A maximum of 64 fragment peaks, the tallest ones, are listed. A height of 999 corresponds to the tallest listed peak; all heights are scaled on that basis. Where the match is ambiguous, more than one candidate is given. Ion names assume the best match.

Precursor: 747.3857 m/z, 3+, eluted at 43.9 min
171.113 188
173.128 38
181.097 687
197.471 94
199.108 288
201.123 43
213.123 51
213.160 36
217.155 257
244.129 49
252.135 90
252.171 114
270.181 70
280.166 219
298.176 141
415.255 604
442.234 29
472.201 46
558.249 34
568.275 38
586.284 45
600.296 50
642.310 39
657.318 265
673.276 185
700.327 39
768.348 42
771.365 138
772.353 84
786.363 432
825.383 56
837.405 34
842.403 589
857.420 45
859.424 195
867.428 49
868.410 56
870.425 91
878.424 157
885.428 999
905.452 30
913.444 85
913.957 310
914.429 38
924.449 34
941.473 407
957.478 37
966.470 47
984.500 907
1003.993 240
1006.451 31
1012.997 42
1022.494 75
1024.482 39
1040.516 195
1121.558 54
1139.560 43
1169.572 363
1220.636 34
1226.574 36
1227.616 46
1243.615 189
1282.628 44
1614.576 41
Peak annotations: 217.155 [y2] | 415.255 [y4] | 244.129 [b2] | 558.249 [b5] | 673.276 [b6] | 786.363 [b7] | 885.428 [b8] | 984.500 [b9] | 1169.572 [b11] | 842.403 [b16^2+] | 913.444 [b18^2+] | 768.348 [b7-18] | 867.428 [b8-18] | 868.410 [b8-17] | 966.470 [b9-18] | 1024.482 [b10-17] | 1003.993 [b20-17^2+] | 171.113 [PT-28 internal] | 173.128 [TV-28 internal] | 181.097 [PT-18 internal] | 199.108 [PT internal] | 201.123 [TV internal] | 213.160 [LV internal] | 280.166 [PTV-18 internal] | 298.176 [PTV internal]
Putative peptide: KDGEQDLVVGQGKAEEAAPTVV (90%)
Modified residues: none | Elemental formula: C95H158N26O36 | Calculated monoisotopic mass: 2239.1332 Da | Mass error: +0.9 ppm | Backbone bonds with an ion: 10 of 21 | From protein: O-acetylhomoserine aminocarboxypropyltransferase (SMACR_02379, A0A8S8ZSU4) | Organism: Sordaria macrospora | Order not fixed by the main ion series: K1-D2, G3-Q5, G10-Q11, G12-E16, P19-T20

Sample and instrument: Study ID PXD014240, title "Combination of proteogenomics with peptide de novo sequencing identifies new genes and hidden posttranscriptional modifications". Taxon: Sordaria macrospora. Digestion protease: trypsin.